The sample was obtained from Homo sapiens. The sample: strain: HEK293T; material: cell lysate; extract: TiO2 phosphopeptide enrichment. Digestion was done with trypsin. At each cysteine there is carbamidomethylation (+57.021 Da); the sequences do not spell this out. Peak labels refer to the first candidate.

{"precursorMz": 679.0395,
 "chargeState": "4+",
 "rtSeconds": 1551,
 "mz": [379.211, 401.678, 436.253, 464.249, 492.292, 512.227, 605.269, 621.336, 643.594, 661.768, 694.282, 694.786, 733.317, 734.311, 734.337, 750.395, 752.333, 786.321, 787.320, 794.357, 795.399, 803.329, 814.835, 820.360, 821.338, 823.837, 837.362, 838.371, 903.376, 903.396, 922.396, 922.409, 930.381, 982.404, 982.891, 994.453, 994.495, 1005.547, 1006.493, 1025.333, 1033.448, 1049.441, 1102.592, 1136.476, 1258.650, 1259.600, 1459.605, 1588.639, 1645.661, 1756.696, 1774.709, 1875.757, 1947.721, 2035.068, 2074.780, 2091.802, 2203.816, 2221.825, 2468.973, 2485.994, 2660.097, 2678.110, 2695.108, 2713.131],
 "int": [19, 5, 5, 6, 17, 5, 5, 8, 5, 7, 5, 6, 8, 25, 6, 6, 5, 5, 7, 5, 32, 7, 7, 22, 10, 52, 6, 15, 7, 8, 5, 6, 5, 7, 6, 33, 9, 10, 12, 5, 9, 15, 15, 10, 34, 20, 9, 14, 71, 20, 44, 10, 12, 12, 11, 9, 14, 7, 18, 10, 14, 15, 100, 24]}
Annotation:
m/z 379.211: y3 +GFR
m/z 492.292: y4 +L
m/z 621.336: y5 +E
m/z 1049.441: y9
m/z 1136.476: y10 +S
m/z 694.786: y12 2+ +DH
m/z 1459.605: y13 +A
m/z 1588.639: y14 +E
m/z 1645.661: y15 +G
m/z 1774.709: y16 +E
m/z 1875.757: y17 +T
m/z 2091.802: y19 +ES
m/z 2485.994: y22 +QHE
m/z 838.371: b7
m/z 2221.825: b20
m/z 786.321: y14-NH3 2+
m/z 814.835: y15-NH3 2+
m/z 1756.696: y16-H2O
m/z 2468.973: y22-NH3
m/z 605.269: b5-NH3
m/z 733.317: b6-H2O
m/z 734.311: b6-NH3
m/z 820.360: b7-H2O
m/z 821.338: b7-NH3
m/z 922.396: b8-NH3
m/z 823.837: b15-H2O 2+
m/z 1947.721: b17-NH3
m/z 2074.780: b19-H2O
m/z 2203.816: b20-H2O
m/z 2713.131: p
Hits:
1. QVQHEESTEGEADHSGY(ph)AGELGFR (confident, 99%)
Modifications: phosphorylation on Y17 | Monoisotopic mass: 2712.1089 Da | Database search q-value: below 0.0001 | Protein: Ubiquitin recognition factor in ER-associated degradation protein 1 (UFD1, Q92890) | Residues: 203-226 | Neutral mass: 2712.129 Da | Order not fixed by the main ion series: Q1-V2, Q3-E5, E6-S7, D13-H14, G16-G19, G22-R24